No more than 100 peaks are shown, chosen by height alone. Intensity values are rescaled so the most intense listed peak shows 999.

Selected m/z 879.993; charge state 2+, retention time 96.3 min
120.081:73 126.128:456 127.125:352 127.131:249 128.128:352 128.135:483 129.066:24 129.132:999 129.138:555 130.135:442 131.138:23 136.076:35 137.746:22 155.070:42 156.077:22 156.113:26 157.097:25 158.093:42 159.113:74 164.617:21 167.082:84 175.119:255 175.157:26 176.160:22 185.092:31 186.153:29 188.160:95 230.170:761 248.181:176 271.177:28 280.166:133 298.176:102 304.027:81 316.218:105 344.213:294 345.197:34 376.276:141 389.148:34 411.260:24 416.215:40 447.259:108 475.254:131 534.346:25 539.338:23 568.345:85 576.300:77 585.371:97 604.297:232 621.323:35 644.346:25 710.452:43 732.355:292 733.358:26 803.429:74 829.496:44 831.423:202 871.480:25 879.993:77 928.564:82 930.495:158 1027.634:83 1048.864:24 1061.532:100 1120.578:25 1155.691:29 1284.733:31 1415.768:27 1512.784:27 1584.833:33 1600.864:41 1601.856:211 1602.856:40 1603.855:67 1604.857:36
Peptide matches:
* [TMT6plex]-NMEQVVMIPSLLR (confidence 0.99)
Modified residues: a TMT 6/10/11-plex tag on the N-terminus; Elemental formula: C74[13C]4H136N19[15N]O21S2; Theoretical neutral mass: 1757.9735 Da; Cleavages seen: 9 of 12; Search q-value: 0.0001; Protein: Thyroid hormone-inducible hepatic protein (Thrsp, Q62264); Protein's organism: Mus musculus; Neutral mass: 1757.971 Da; Order taken from the database: P9-L12
Ion assignments: 129.132 reporter, 230.170 tag ion, 129.138 reporter, 128.135 reporter, 126.128 reporter, 130.135 reporter, 127.125 reporter, 128.128 reporter, 344.213 b1, 732.355 b4, 175.119 y1, 127.131 reporter, 604.297 b3, 831.423 b5, 930.495 b6, 280.166 internal-IPS-H2O, 475.254 b2, 447.259 a2, 316.218 a1, 298.176 internal-IPS, 1061.532 b7, 585.371 y5, 568.345 y5-NH3, 167.082 internal-PS-H2O, 1027.634 y9, 928.564 y8, 576.300 a3, 879.993 parent++, 803.429 a5, 829.496 y7, 158.093 y1-NH3, 389.148 internal-MEQ, 185.092 internal-PS, 1284.733 y11, 1155.691 y10, 271.177 y2-NH3, 1415.768 y12, 733.358 b4 isotope, 157.097 internal-PS-CO, 871.480 parent-NH3++, 411.260 internal-IPSL, 131.138 reporter

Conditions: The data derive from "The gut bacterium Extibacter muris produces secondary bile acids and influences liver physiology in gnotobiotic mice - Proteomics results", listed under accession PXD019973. Species: Mus musculus. Recorded for this sample: material: liver. Digestion: trypsin. Acquisition instrument: Q Exactive HF.